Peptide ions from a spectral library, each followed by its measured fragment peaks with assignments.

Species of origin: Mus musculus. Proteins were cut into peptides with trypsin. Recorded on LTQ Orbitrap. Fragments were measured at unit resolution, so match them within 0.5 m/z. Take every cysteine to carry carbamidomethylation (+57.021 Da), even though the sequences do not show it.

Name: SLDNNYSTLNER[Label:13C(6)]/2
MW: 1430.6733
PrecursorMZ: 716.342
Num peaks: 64
310.31 3 y2+
424.33 10 y3+
471.26 2
509.27 2
527.23 3 b5-NH3+
537.44 5 y4+
544.30 2 b5+
546.06 2
558.64 3
572.27 2
595.36 35
596.47 17
597.42 4
607.67 4
616.22 7
623.02 100
624.18 2
633.86 10
638.44 8 y5+
654.34 3
658.86 6
671.31 2
672.38 5
673.33 4
685.31 3
689.41 9 b6-H2O+
690.32 11 b6-NH3+
693.01 2
693.95 7
695.35 7
697.68 3
698.52 13
699.40 6
700.52 3
706.69 32
707.57 17
725.40 16 y6+
731.41 6
736.43 9
776.54 7
777.33 5
781.61 4
782.56 2
789.31 2
818.37 2
834.33 9
835.38 13
836.40 6
860.44 2
888.39 11 y7+
941.28 3
942.44 4
948.45 3
949.04 3
973.43 3
991.36 2
1002.46 4 y8+
1038.21 2
1055.46 3
1056.56 6
1057.49 3
1116.54 4 y9+
1169.57 4
1231.62 6 y10+
Assignment confidence: 99%

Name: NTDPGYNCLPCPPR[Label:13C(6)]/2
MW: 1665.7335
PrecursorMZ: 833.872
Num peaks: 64
375.29 6 y3+
452.22 2
470.24 2
509.34 2
511.38 1
528.53 4
534.43 1
535.48 2
562.34 1
603.31 2
627.48 4
630.36 1
632.30 38 y5+
642.42 2
648.46 6
659.99 2
668.90 100 y11++
671.32 1
677.58 1
686.29 2
687.15 1
692.71 2
703.36 2
704.41 3
705.44 1
726.48 36 y12++
745.47 7 y6+
761.08 1
762.55 3
777.00 3 y13++
790.30 14
791.48 9
799.01 2
800.05 1
815.95 5
816.64 17
817.58 11
824.86 13 prec-H2O++
825.52 7
826.19 4
905.30 5 b8-NH3+
921.89 2
922.57 3
928.45 1
1007.25 1
1017.73 4
1018.55 7 b9-NH3+
1019.51 10 y8+
1026.32 3
1035.42 14 b9+
1041.55 2
1124.63 1
1140.48 3
1141.68 2
1181.19 1
1198.52 4
1199.54 3
1239.36 2
1274.62 3 b11-H2O+
1275.42 4 b11-NH3+
1292.46 8 b11+
1293.48 2 b11+ 13C
1336.70 14 y11+
1337.90 1 y11+ 13C
Assignment confidence: 99%

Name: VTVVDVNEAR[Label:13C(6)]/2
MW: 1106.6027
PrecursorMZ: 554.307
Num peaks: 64
169.24 3
173.23 5 a2+
181.35 3
183.16 3 b2-H2O+
197.09 4
201.07 8 b2+
237.17 4
252.35 5
282.10 19 b3-H2O+
299.18 9
300.20 11 b3+
370.56 3
371.26 9 a4+
381.35 7
399.28 17 b4+
416.40 3
417.26 3
428.33 2
454.37 25 y8++
459.40 4
474.32 2
488.69 3
494.77 5
495.44 21 y4+
496.36 6
504.78 7 y9++
508.51 3
514.30 8 b5+
531.09 11
531.90 13
533.04 2
535.59 10
536.60 17
545.08 69 prec-H2O++
545.92 10
548.31 3
594.34 20 y5+
595.31 6
613.25 8
625.81 3
678.50 5
679.41 3
682.38 8
683.10 6
692.63 2
708.60 8
709.39 100 y6+
710.29 2 y6+ 13C
712.55 3
723.21 6
731.91 60
732.66 26
737.40 3
781.51 13
782.38 3
805.49 4
806.54 14
807.69 40
808.53 82 y7+
856.47 3 b8+
865.46 2
907.52 74 y8+
927.35 4
1008.61 4 y9+
Assignment confidence: 99%

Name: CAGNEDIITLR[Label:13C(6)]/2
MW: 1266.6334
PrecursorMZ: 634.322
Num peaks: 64
181.15 3 y1+
204.16 5 a2+
232.09 8 b2+
289.25 3 b3+
294.29 6 y2+
358.14 2
394.29 5
395.36 42 y3+
403.11 3 b4+
491.01 5
504.68 3
507.40 3
508.47 39 y4+
514.58 2
515.27 14 b5-NH3+
516.32 2 b5-NH3+ 13C
521.40 2
523.62 2
525.76 3
532.19 5 b5+
533.85 4
534.45 7
535.49 4
546.05 2
570.91 3
576.96 3
594.90 2
596.52 2
612.22 12
613.08 4
615.99 6
616.99 13
621.05 6
621.74 12
623.34 2
625.36 100 prec-H2O++
646.89 3
708.27 2
724.49 2
725.33 4
735.45 4
736.56 29 y6+
742.70 8
743.45 11 b7-NH3+
760.32 6 b7+
783.00 3
821.46 3
837.48 3
838.56 4
847.76 2
856.29 20 b8-NH3+
865.61 15 y7+
873.43 7 b8+
956.70 3
957.55 5 b9-NH3+
974.42 3 b9+
978.78 3
979.65 10 y8+
1018.34 2
1036.62 64 y9+
1052.46 5
1056.43 3
1067.53 5
1107.80 3 y10+
Assignment confidence: 99%